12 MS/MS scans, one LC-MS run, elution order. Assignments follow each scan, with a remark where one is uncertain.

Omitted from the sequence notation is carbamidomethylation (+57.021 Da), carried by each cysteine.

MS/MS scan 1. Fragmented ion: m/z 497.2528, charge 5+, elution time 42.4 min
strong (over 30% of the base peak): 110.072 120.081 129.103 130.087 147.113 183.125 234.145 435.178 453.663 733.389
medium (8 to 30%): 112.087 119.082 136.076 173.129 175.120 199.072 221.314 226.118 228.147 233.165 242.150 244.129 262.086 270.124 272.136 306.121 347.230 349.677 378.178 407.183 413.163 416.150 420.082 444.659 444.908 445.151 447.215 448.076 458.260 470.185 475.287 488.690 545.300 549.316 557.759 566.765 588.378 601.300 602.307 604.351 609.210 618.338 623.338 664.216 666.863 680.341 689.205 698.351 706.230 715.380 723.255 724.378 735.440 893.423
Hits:
#1 EWHPDKNKDPGAEDKFIQISK [0.90]
Calculated monoisotopic mass: 2481.2288 Da | Mass error: -0.5 ppm | Species: Homo sapiens | Residues the ladder does not order: E1-K8, G11-K15
Peak annotations:
129.103,y1-18
110.072,immonium H
120.081,immonium F
435.178,b3-18
234.145,y2
147.113,y1
130.087,y1-17
458.260,y4-17
226.118,int(PGA)
666.863,y12^2+
566.765,b9-18^2+
735.440,y6
475.287,y4
588.378,y5
347.230,y3
698.351,int(PDKNKD)
618.338,y11^2+
545.300,y9-18^2+
470.185,int(PGAED)
715.380,y13-18^2+
724.378,y13^2+
444.908,y12^3+

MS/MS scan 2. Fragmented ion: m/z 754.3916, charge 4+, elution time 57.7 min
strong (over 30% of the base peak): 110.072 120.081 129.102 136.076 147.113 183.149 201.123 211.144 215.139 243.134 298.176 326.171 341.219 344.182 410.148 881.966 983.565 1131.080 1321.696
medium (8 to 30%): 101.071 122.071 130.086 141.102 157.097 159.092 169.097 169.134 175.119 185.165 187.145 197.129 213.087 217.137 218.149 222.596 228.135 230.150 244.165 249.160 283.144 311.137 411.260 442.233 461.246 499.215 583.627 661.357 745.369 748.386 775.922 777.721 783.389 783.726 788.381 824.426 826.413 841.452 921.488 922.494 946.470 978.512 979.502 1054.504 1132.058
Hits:
#1 LETLPLSPGSGAEPDTKPVFHTLTNGHAK [0.90]
Calculated monoisotopic mass: 3013.5509 Da | Mass error: -4.5 ppm | Species: Homo sapiens | Residues the ladder does not order: L1-E2, L4-L6, P8-A12, P14-D15, T16-K17, P18-F20, T22-H27
Peak annotations:
243.134,b2
326.171,b3-18
344.182,b3
120.081,immonium F
129.102,y1-18
183.149,int(LP-28)
215.139,a2
211.144,int(LP)
298.176,int(PLS)
881.966,y16^2+
110.072,immonium H
1131.080,y22^2+
147.113,y1
1321.696,y12
201.123,y2-17
499.215,int(PGSGAE)
661.357,y12^2+
213.087,int(PD)
841.452,y8
783.726,y23^3+ iso1
775.922,y14^2+
411.260,int(LPLS)
130.086,y1-17
978.512,y9
946.470,y17^2+
824.426,y8-17
169.134,int(PV-28)
197.129,int(PV)
230.150,int(TK)
783.389,y23^3+
218.149,y2

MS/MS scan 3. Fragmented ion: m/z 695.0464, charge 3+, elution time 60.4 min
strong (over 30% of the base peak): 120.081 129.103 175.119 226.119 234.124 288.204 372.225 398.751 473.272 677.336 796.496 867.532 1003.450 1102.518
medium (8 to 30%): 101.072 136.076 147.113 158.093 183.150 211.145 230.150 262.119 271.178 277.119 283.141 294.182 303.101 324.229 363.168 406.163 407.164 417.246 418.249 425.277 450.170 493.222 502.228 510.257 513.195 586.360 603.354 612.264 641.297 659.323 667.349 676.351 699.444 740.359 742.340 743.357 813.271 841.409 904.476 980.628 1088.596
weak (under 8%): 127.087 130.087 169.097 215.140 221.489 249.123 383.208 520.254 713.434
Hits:
#1 NFTKPQDGDVIAPLITPQK selected as M+1 [0.90]
Calculated monoisotopic mass: 2081.1157 Da | Species: Homo sapiens | Residues the ladder does not order: N1-F2, K4-D9
Peak annotations:
372.225,y3
796.496,y7
120.081,immonium F
1003.450,b9
234.124,a2
867.532,y8
473.272,y4
129.103,y1-18
226.119,int(PQ)
1102.518,b10
398.751,y7^2+
211.145,int(PL)
262.119,b2
513.195,int(PQDGD)
586.360,y5
183.150,int(PL-28)
699.444,y6
147.113,y1
612.264,int(PQDGDV)
230.150,int(TK)
425.277,int(PLIT)
324.229,int(PLI)
502.228,b9^2+
493.222,b9-18^2+
363.168,b3
904.476,b17^2+
101.072,immonium Q
215.140,int(IT)
249.123,int(FT)
130.087,y1-17
169.097,int(AP)

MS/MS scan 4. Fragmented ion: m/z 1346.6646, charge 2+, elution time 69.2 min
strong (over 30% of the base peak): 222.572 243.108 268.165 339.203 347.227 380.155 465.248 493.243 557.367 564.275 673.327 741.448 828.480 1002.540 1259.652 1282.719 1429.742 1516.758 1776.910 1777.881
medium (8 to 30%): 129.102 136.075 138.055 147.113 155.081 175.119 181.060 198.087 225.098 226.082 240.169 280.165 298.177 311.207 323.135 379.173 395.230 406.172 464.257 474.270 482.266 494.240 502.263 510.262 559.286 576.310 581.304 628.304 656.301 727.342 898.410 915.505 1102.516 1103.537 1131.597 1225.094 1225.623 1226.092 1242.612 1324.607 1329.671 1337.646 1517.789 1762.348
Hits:
#1 QNPGLAYGNPYSGIQESSSPSPLSIK selected as M+1 [0.65]
#2 QNPGLAYGN(+0.98)PYSGIQESSSPSPLSIK [0.25]
Species: Homo sapiens
Peak annotations, assuming the first:
741.448,y7
557.367,y5
380.155,b4-17
564.275,b6-17
1776.910,y17
339.203,int(PGLA)
1002.540,y10
493.243,b5-17
1429.742,y14
347.227,y3
268.165,int(PGL)
1516.758,y15
828.480,y8
243.108,b2
1259.652,y12
155.081,int(PG)
226.082,b2-17
1131.597,y11
1225.094,y24^2+
1242.612,y12-17
395.230,int(PSPL)
379.173,b4-18
147.113,y1
225.098,b2-18
727.342,b7-17
898.410,b9-17
559.286,int(PGLAYG)
510.262,b5
280.165,int(SPL-18)
1337.646,parent-17^2+
581.304,b6
502.263,int(PGLAY)
129.102,y1-18
298.177,int(SPL)
915.505,y9
323.135,b3-17
406.172,int(AYGN)
136.075,immonium Y

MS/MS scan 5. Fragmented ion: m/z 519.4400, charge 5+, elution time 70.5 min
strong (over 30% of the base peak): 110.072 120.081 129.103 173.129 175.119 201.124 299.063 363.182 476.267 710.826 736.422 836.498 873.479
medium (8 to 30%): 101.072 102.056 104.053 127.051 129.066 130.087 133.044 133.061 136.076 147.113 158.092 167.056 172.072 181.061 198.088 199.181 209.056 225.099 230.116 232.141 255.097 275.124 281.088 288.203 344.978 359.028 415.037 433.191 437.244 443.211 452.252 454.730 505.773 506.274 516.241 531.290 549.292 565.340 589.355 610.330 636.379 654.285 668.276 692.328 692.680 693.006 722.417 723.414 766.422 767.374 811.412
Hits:
#1 NGADCPCHQLDNLSHHFLIMGR selected as M+1 [0.90]
Calculated monoisotopic mass: 2591.1580 Da | Species: Homo sapiens | Residues the ladder does not order: N1-G2, A3-L13
Peak annotations:
110.072,immonium H
120.081,immonium F
363.182,y3
175.119,y1
476.267,y4
736.422,y6
873.479,y7
589.355,y5
437.244,y7^2+
172.072,b2
506.274,y8^2+ iso1
232.141,y2
101.072,immonium Q
549.292,y9^2+
225.099,b3-18
505.773,y8^2+
133.044,immonium C(cam)
158.092,y1-17
104.053,immonium M

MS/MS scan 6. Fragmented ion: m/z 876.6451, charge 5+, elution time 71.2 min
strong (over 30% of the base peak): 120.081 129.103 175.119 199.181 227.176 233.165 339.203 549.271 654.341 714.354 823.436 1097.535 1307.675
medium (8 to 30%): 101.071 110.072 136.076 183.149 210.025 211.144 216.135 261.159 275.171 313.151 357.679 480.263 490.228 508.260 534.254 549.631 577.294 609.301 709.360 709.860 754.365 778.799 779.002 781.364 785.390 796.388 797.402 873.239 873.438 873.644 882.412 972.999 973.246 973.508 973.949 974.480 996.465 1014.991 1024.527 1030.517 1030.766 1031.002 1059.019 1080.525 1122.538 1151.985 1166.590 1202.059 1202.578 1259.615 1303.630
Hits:
#1 FLNDPGHLLWGDRPEAQLGSQADSKPLQPLPNTAHSISDR selected as M+1 [0.85]
Calculated monoisotopic mass: 4377.1890 Da | Species: Homo sapiens | Residues the ladder does not order: F1-L2, N3-D4, P5-H7, L8-L18, S20-Q21, A22-D23, S24-K25, P26-Q28, P29-L30, P31-T33, S36-D39
Peak annotations:
1097.535,y10
549.271,y10^2+
823.436,y15^2+
227.176,int(LL)
233.165,a2
339.203,int(PLQ)
120.081,immonium F
199.181,int(LL-28)
1307.675,y12
714.354,y6
654.341,y12^2+
175.119,y1
577.294,y5
183.149,int(PL-28)
1030.517,b18^2+
261.159,b2
709.860,y13-17^2+
110.072,immonium H
357.679,y6^2+
211.144,int(PL)
101.071,immonium Q
490.228,b4
216.135,int(SK)
1259.615,b23^2+
1166.590,b21^2+
1024.527,b28^3+
785.390,y7
313.151,int(PNT)
1059.019,b19^2+
709.360,y13-18^2+
781.364,b7

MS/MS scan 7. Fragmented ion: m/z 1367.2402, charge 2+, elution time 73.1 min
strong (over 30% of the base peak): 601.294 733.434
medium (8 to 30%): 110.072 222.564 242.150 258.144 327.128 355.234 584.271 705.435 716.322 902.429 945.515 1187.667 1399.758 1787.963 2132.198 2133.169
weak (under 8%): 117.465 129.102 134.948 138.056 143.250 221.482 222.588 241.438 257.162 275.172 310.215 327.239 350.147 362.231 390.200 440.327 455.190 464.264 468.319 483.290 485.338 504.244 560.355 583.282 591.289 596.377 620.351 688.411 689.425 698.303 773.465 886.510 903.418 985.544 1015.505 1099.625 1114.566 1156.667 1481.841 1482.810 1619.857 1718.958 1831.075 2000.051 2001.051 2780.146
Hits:
#1 LAGLLQHPDPIVINHVISVDPNDQK selected as M+1 [0.90]
Calculated monoisotopic mass: 2731.4657 Da | Species: Homo sapiens | Residues the ladder does not order: L1-G3, P8-D9, P10-N14, S18-V19, Q24-K25
Peak annotations:
601.294,y5
733.434,b7
945.515,b9
902.429,y8
716.322,y6
242.150,b3
110.072,immonium H
355.234,b4
584.271,y5-17
258.144,y2-17
1787.963,y16
2132.198,b20
327.128,int(DPN)
275.172,y2
1481.841,b14
327.239,a4
596.377,b6
455.190,int(PNDQ)
2001.051,y18 iso1
350.147,int(HPD)
390.200,y3
1114.566,y10
464.264,int(VINH)
310.215,int(PIV)
1015.505,y9
2000.051,y18
1831.075,b17
583.282,y5-18
504.244,y4
257.162,y2-18
468.319,b5
698.303,y6-18
129.102,y1-18

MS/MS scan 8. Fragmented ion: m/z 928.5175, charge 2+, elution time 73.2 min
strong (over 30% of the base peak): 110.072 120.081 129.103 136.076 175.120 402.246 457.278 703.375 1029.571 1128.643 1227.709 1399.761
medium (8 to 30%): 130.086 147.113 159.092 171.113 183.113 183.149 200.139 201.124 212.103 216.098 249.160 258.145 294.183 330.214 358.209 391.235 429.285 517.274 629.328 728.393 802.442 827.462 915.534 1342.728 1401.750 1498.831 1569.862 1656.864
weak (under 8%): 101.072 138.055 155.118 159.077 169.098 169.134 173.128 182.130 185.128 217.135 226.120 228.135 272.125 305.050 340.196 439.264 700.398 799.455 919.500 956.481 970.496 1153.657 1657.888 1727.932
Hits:
#1 KASAVGDVVNLVSVDVQR [0.99]
Calculated monoisotopic mass: 1855.0163 Da | Mass error: +2.2 ppm | Species: Homo sapiens | Residues the ladder does not order: S13-V14, V16-Q17
Peak annotations:
1399.761,y13
1128.643,y10
1029.571,y9
402.246,y3
175.120,y1
703.375,y6
1227.709,y11
457.278,b5
1498.831,y14
802.442,y7
429.285,a5
629.328,b7
915.534,y8
200.139,b2
358.209,b4
1342.728,y12
171.113,int(AV)
728.393,b8
517.274,y4
1569.862,y15
827.462,b9
330.214,a4
258.145,int(SAV)
183.113,b2-17
228.135,int(NL)
1727.932,y17
700.398,a8
101.072,immonium Q
1153.657,b12
159.077,int(AS)
182.130,b2-18
272.125,int(VGD)
340.196,b4-18
439.264,b5-18

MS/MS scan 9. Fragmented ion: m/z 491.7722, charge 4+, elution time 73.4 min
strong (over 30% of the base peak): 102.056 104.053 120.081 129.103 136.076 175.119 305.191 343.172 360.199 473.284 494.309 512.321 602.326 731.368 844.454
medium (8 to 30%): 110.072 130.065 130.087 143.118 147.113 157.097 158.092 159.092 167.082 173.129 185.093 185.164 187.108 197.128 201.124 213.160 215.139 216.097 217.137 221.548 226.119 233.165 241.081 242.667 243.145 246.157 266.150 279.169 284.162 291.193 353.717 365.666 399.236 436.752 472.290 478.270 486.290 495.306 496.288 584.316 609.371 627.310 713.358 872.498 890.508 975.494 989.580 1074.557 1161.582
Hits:
#1 GVNKLPPPSVMIEEINAR [0.99]
Calculated monoisotopic mass: 1963.0561 Da | Mass error: +1.8 ppm | Species: Homo sapiens | Residues the ladder does not order: G1-V2, N3-K4
Peak annotations:
360.199,y3
129.103,a2
512.321,b5
602.326,y5
731.368,y6
473.284,y4
175.119,y1
102.056,immonium E
104.053,immonium M
494.309,b5-18
844.454,y7
305.191,b6^2+
343.172,y3-17
975.494,y8
157.097,b2
989.580,b10
872.498,b9-18
284.162,int(PSV)
609.371,b6
713.358,y6-18
246.157,y2
436.752,b9-18^2+
158.092,y1-17
185.093,int(PS)
486.290,b10-18^2+
266.150,int(PSV-18)
167.082,int(PS-18)
243.145,a3
584.316,y5-18
353.717,b7^2+
478.270,int(PPPSV)
399.236,b4
890.508,b9
1161.582,y10
1074.557,y9
187.108,int(SV)

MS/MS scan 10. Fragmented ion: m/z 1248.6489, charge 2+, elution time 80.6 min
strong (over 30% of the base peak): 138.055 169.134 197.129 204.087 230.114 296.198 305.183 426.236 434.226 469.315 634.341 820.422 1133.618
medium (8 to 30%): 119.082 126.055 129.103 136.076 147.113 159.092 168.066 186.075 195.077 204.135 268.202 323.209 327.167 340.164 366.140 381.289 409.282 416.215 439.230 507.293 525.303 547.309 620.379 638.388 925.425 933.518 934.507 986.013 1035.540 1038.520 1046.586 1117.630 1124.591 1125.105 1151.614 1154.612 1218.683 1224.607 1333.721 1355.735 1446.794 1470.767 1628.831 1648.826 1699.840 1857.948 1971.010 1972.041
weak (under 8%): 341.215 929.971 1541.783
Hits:
#1 TQPVVLGTASADHTALLWSIETGK selected as M+1 [0.90]
Calculated monoisotopic mass: 2494.3068 Da | Species: Homo sapiens | Residues the ladder does not order: T1-Q2, G7-A9
Peak annotations:
230.114,b2
296.198,int(PVV)
197.129,int(PV)
634.341,y6
169.134,int(PV-28)
305.183,y3
426.236,b4
820.422,y7
434.226,y4
1133.618,y22^2+
1857.948,y18
525.303,b5
409.282,int(PVVL)
1355.735,y12
1125.105,y22-17^2+
1628.831,y15
620.379,b6-18
129.103,y1-18
1971.010,y19
327.167,b3
204.135,y2
638.388,b6
986.013,y19^2+
547.309,y5
1035.540,y20^2+
1046.586,y9
1117.630,y10
507.293,b5-18
416.215,y4-18
159.092,immonium W
1218.683,y11
1124.591,y22-18^2+
1470.767,y13
147.113,y1
1541.783,y14

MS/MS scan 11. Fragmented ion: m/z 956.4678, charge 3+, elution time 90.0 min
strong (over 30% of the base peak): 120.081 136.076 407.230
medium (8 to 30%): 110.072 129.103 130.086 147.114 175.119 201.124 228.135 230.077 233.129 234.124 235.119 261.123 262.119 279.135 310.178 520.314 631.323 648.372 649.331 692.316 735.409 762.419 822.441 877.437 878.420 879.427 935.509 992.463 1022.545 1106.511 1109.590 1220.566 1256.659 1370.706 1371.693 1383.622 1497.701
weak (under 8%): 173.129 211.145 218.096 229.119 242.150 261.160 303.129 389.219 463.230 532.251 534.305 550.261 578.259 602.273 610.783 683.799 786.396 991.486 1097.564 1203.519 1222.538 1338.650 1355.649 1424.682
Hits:
#1 DLPHSVIDNDNYLNFSSLSSGALPYK selected as M+1 [0.85]
Calculated monoisotopic mass: 2865.3821 Da | Species: Homo sapiens | Residues the ladder does not order: D1-L2, P3-H4, G21-A22
Peak annotations:
407.230,y3
136.076,immonium Y
120.081,immonium F
822.441,y8
1109.590,y11
1220.566,b11
1022.545,y10
147.114,y1
129.103,y1-18
201.124,a2
649.331,b6
762.419,b7
233.129,int(PY-28)
520.314,y4
1383.622,b12
261.123,int(PY)
735.409,y7
310.178,y2
692.316,b12^2+
1370.706,y13
631.323,b6-18
235.119,int(PH)
1256.659,y12
110.072,immonium H
1106.511,b10
130.086,y1-17
877.437,b8
935.509,y9
262.119,int(NF)
648.372,y6
879.427,b15^2+
234.124,int(NF-28)
228.135,int(LN)
230.077,int(DN)
991.486,b9
242.150,int(GAL)
1203.519,b11-17
463.230,b4
550.261,b5
229.119,b2
389.219,y3-18
683.799,b12-17^2+
610.783,b11^2+
211.145,int(LP)
532.251,b5-18
534.305,int(PHSVI)
303.129,int(SSGA)
602.273,b11-17^2+

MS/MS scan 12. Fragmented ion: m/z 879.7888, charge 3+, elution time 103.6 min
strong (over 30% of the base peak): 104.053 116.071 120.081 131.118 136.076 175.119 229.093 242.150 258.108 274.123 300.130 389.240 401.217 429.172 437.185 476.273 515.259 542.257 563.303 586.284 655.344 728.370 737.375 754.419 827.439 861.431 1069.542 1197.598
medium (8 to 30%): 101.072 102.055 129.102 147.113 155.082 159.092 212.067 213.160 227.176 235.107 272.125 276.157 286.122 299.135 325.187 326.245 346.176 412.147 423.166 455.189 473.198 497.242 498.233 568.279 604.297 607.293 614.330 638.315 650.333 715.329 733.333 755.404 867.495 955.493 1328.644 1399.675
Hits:
#1 NNAEILVILQEAMQNQVNVNPER selected as M+1 [0.90]
Calculated monoisotopic mass: 2635.3388 Da | Species: Homo sapiens | Residues the ladder does not order: L9-E11, P21-E22
Peak annotations:
401.217,y3
515.259,y4
728.370,y6
737.375,b7-17
229.093,b2
827.439,y7
429.172,b4
175.119,y1
300.130,b3
1069.542,y9
258.108,int(QE)
104.053,immonium M
542.257,b5
655.344,b6
754.419,b7
242.150,int(LQ)
1197.598,y10
955.493,y8
101.072,immonium Q
638.315,b6-17
614.330,y5
1328.644,y11
867.495,b8
212.067,b2-17
326.245,int(ILV)
498.233,y4-17
412.147,b4-17
1399.675,y12
102.055,immonium E
227.176,int(IL)
497.242,y4-18
213.160,int(LV)

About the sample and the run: Species of origin: Homo sapiens. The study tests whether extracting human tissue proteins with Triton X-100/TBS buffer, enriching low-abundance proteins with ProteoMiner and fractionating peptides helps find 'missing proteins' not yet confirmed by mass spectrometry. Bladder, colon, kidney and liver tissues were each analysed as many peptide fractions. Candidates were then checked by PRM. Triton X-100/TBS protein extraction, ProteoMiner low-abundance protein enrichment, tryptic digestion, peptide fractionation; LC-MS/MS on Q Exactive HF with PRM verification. Sample conditions: material: kidney tissue; method: LC-MS/MS, Q Exactive HF. The enzyme used for digestion was trypsin. Fragmentation by HCD.